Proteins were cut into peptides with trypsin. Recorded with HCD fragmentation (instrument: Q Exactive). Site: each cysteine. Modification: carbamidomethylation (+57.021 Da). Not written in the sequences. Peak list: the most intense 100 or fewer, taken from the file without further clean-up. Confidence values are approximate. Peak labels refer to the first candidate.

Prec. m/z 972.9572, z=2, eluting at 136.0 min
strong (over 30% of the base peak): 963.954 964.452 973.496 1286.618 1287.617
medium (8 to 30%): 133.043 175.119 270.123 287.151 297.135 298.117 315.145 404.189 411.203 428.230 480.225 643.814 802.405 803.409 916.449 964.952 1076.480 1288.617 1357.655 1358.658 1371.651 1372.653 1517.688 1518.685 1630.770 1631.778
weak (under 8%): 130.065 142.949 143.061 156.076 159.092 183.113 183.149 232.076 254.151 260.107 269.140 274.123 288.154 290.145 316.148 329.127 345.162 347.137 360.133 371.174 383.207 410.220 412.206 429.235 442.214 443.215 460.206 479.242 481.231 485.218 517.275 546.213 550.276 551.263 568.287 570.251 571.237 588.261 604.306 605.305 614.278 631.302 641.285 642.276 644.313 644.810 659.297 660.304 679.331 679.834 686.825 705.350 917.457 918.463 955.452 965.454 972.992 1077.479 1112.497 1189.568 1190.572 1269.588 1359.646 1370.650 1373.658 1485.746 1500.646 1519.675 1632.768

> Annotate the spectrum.
y1 = 175.119 | y2 = 290.145 | y3 = 404.189 | y4 = 517.275 | y5 = 604.306 | y6 = 705.350 | y7 = 802.405 | y8 = 916.449 | y9 = 1076.480 | y10 = 1189.568 | y11 = 1286.618 | y11++ = 643.814 | y12 = 1357.655 | y12++ = 679.331 | y13 = 1517.688 | y14 = 1630.770 | b2 = 315.145 | b3 = 428.230 | b4 = 588.261 | b5 = 659.297 | y11-NH3 = 1269.588 | y13-NH3 = 1500.646 | b2-H2O = 297.135 | b2-NH3 = 298.117 | b3-H2O = 410.220 | b3-NH3 = 411.203 | b4-H2O = 570.251 | b4-NH3 = 571.237 | b5-H2O = 641.285 | b5-NH3 = 642.276 | a2 = 287.151 | a5 = 631.302 | precursor-H2O++ = 963.954 | internal-CA = 232.076 | internal-LC = 274.123 | internal-CAP = 329.127 | internal-LCA = 345.162 | internal-PLC = 371.174 | internal-LCAP = 442.214 | internal-WLC = 460.206 | internal-PLCN = 485.218 | imm(C(cam)) = 133.043 | imm(W) = 159.092 | a2 13C = 288.154 | b2 13C = 316.148 | b3-NH3 13C = 412.206 | b3 13C = 429.235 | internal-LCAP 13C = 443.215 | y5 13C = 605.305 | y11++ 13C = 644.313 | y11++ 13C2 = 644.810 | b5 13C = 660.304 | y12++ 13C = 679.834 | y7 13C = 803.409 | y8 13C = 917.457 | y8 13C2 = 918.463 | precursor-H2O++ 13C = 964.452 | precursor-H2O++ 13C2 = 964.952 | precursor-H2O++ 13C3 = 965.454 | y9 13C = 1077.479 | y10 13C = 1190.572 | y11 13C = 1287.617 | y11 13C2 = 1288.617 | y12 13C = 1358.658 | y13 13C = 1518.685 | y13 13C2 = 1519.675 | y14 13C = 1631.778 | y14 13C2 = 1632.768

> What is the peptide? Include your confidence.
QWLCAPLCNPTSINDR
Confidence: 99%

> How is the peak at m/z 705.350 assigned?
m/z 705.350 represents y6, namely the last 6 residues (TSINDR), charge 1+.